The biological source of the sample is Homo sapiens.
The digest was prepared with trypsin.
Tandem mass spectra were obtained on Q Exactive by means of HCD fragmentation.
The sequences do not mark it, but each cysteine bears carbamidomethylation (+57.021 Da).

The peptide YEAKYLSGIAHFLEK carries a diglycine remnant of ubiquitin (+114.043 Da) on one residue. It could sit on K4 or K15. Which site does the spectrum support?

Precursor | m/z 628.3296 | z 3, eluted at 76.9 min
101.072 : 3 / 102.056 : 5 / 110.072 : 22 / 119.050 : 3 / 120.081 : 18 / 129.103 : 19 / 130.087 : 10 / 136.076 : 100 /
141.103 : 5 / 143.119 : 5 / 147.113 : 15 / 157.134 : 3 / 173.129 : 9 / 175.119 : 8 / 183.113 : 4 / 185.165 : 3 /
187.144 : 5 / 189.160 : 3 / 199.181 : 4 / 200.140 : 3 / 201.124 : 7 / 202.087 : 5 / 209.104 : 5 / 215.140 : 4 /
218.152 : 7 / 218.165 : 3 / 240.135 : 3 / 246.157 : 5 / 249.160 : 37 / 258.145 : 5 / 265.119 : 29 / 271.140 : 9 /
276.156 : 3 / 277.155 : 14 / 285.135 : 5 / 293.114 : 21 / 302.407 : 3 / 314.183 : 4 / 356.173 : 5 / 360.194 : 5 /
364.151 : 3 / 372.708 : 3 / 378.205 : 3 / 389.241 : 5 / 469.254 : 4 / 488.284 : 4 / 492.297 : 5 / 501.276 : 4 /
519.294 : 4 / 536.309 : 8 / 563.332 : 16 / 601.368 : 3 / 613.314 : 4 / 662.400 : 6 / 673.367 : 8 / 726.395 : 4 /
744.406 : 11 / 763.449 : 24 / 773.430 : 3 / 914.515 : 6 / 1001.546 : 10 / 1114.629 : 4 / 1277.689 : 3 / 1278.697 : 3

Ion(s) y1 at 147.113, y6 at 744.406 and y9 at 1001.546: match for K4, no match for K15. Assigned site K4: YEAK(gg)YLSGIAHFLEK.

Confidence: 0.99
Explained peaks: 102.056 immonium E; 110.072 immonium H; 120.081 immonium F; 129.103 y1-H2O; 130.087 y1-NH3; 136.076 immonium Y; 147.113 y1; 173.129 int. LS-CO; 183.113 int. LS-H2O; 201.124 int. LS; 209.104 int. AH; 249.160 int. YL-CO; 258.145 y2-H2O; 265.119 a2; 276.156 y2; 277.155 int. YL; 285.135 int. HF; 293.114 b2; 314.183 int. AK(gg); 356.173 int. AHF; 364.151 b3; 372.708 y6^2+; 389.241 y3; 469.254 int. IAHF; 501.276 y9^2+; 519.294 int. K(gg)YL; 536.309 y4; 673.367 y5; 726.395 y6-H2O; 744.406 y6; 914.515 y8; 1001.546 y9; 1114.629 y10; 1277.689 y11; 1278.697 y11 iso1